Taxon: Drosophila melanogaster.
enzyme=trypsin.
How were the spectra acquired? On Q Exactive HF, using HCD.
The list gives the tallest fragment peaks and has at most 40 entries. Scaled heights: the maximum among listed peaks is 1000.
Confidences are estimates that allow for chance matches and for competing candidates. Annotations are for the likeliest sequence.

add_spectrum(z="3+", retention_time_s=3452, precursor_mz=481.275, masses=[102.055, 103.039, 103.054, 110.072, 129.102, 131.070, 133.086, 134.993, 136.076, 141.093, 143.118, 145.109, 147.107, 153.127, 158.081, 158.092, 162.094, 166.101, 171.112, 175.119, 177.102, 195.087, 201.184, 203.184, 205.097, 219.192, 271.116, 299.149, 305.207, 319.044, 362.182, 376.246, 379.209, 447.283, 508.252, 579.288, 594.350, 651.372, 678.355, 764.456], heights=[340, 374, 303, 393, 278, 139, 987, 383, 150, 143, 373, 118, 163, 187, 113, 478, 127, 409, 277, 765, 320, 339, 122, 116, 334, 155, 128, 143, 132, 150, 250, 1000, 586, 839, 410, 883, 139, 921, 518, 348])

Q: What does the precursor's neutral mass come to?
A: M = (m/z − 1.00728) × 3 = 1440.803 Da.

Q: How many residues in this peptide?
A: Residue count: 11.

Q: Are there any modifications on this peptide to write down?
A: Yes. On the peptide: an iTRAQ 8-plex tag on the N-terminus.

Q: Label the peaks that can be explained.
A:
b1: 376.246
b4: 651.372
y5: 579.288
b2: 447.283
y1: 175.119
y3: 379.209
y6: 678.355
y1-NH3: 158.092
y4: 508.252
GL-CO internal: 143.118
b5: 764.456
immonium E: 102.055
FG internal: 205.097
FG-CO internal: 177.102
GL internal: 171.112
y3-NH3: 362.182
b3: 594.350

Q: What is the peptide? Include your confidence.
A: (itraq8)-AAFGLVAEGFR
P(correct): 0.99
Alternatives: n/a

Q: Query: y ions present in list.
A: y1, y3, y4, y5 and y6.